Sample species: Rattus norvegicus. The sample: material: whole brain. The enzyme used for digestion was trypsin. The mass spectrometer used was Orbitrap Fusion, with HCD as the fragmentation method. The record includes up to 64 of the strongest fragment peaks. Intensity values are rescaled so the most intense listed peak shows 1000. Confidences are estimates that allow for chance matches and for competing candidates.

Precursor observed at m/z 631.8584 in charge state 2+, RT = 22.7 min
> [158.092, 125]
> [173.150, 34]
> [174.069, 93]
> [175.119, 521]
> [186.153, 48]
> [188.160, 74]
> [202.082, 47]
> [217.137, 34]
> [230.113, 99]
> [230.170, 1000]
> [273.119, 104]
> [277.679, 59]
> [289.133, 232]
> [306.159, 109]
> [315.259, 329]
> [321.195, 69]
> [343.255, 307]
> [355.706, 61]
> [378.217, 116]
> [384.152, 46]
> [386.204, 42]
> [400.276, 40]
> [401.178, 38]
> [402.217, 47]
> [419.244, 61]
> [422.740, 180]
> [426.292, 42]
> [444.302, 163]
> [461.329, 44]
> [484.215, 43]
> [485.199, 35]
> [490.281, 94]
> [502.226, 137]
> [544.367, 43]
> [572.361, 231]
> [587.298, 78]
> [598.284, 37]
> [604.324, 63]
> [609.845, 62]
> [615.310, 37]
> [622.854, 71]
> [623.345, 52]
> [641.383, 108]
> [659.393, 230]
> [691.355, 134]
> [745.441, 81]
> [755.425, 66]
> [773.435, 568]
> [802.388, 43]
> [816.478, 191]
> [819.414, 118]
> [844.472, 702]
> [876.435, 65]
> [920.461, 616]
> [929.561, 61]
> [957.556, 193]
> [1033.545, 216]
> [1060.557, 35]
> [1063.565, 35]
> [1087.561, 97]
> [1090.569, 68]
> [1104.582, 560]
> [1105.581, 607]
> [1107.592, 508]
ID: [TMT6plex]-ITQSNAIMR, confident
Modified residues: a TMT 6/10/11-plex tag on the N-terminus
Elemental formula: C50[13C]4H96N15[15N]O16S
Monoisotopic mass: 1261.7015 Da
Share of listed intensity explained: 67%
Bond coverage: 8 of 8
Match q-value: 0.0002
Observed mass: 1261.702 Da
Order not fixed by the main ion series: none
Marked peaks:
> [158.092, 125] y_1-NH3
> [173.150, 34] n/a
> [174.069, 93] n/a
> [175.119, 521] y_1
> [186.153, 48] n/a
> [188.160, 74] n/a
> [202.082, 47] int SN
> [217.137, 34] n/a
> [230.113, 99] int TQ
> [230.170, 1000] intact tag
> [273.119, 104] int SNA
> [277.679, 59] n/a
> [289.133, 232] y_2-NH3
> [306.159, 109] y_2
> [315.259, 329] a_1
> [321.195, 69] n/a
> [343.255, 307] b_1
> [355.706, 61] n/a
> [378.217, 116] n/a
> [384.152, 46] n/a
> [386.204, 42] int SNAI
> [400.276, 40] n/a
> [401.178, 38] int QSNA
> [402.217, 47] y_3-NH3
> [419.244, 61] y_3
> [422.740, 180] n/a
> [426.292, 42] b_2-H2O
> [444.302, 163] b_2
> [461.329, 44] n/a
> [484.215, 43] n/a
> [485.199, 35] n/a
> [490.281, 94] y_4
> [502.226, 137] n/a
> [544.367, 43] a_3
> [572.361, 231] b_3
> [587.298, 78] y_5-NH3
> [598.284, 37] n/a
> [604.324, 63] y_5
> [609.845, 62] n/a
> [615.310, 37] n/a
> [622.854, 71] prec-H2O^2
> [623.345, 52] prec-NH3^2
> [641.383, 108] b_4-H2O
> [659.393, 230] b_4
> [691.355, 134] y_6
> [745.441, 81] a_5
> [755.425, 66] b_5-H2O
> [773.435, 568] b_5
> [802.388, 43] y_7-NH3
> [816.478, 191] a_6
> [819.414, 118] y_7
> [844.472, 702] b_6
> [876.435, 65] n/a
> [920.461, 616] y_8
> [929.561, 61] a_7
> [957.556, 193] b_7
> [1033.545, 216] n/a
> [1060.557, 35] n/a
> [1063.565, 35] n/a
> [1087.561, 97] n/a
> [1090.569, 68] n/a
> [1104.582, 560] n/a
> [1105.581, 607] n/a
> [1107.592, 508] n/a